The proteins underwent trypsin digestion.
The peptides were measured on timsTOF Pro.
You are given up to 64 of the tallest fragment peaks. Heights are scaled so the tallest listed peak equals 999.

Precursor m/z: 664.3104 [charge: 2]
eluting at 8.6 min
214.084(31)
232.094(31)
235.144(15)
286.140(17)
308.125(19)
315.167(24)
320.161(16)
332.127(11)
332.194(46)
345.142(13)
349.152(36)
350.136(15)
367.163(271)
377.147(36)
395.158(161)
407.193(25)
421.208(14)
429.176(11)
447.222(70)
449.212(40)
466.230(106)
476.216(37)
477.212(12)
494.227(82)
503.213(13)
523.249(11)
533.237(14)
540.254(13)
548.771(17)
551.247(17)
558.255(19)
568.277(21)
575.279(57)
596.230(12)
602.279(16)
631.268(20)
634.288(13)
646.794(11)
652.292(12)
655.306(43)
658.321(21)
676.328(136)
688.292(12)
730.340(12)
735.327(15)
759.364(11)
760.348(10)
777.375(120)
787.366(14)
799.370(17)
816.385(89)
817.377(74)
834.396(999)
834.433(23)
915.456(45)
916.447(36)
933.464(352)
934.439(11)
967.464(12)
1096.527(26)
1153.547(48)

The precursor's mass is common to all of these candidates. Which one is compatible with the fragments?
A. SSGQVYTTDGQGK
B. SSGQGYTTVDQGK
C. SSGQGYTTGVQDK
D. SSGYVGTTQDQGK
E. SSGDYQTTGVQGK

Final answer: D, SSGYVGTTQDQGK. The counts of b and y ions that match are 5 for A, 6 for B, 4 for C, 15 for D and 5 for E.

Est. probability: 99%
Assigned peaks: 332.194 y3, 447.222 y4, 575.279 y5, 676.328 y6, 777.375 y7, 834.396 y8, 933.464 y9, 1096.527 y10, 548.771 y10^2, 1153.547 y11, 232.094 b3, 395.158 b4, 494.227 b5, 551.247 b6, 652.292 b7, 315.167 y3-NH3, 558.255 y5-NH3, 658.321 y6-H2O, 759.364 y7-H2O, 760.348 y7-NH3, 816.385 y8-H2O, 817.377 y8-NH3, 915.456 y9-H2O, 916.447 y9-NH3, 540.254 y10-NH3^2, 568.277 y11-H2O^2, 214.084 b3-H2O, 377.147 b4-H2O, 476.216 b5-H2O, 533.237 b6-H2O, 634.288 b7-H2O, 735.327 b8-H2O, 367.163 a4, 466.230 a5, 523.249 a6, 655.306 precursor-H2O^2, 308.125 int. SGY, 320.161 int. GYV, 345.142 int. TQD, 407.193 int. SGYV, 421.208 int. YVGT, 429.176 int. QDQG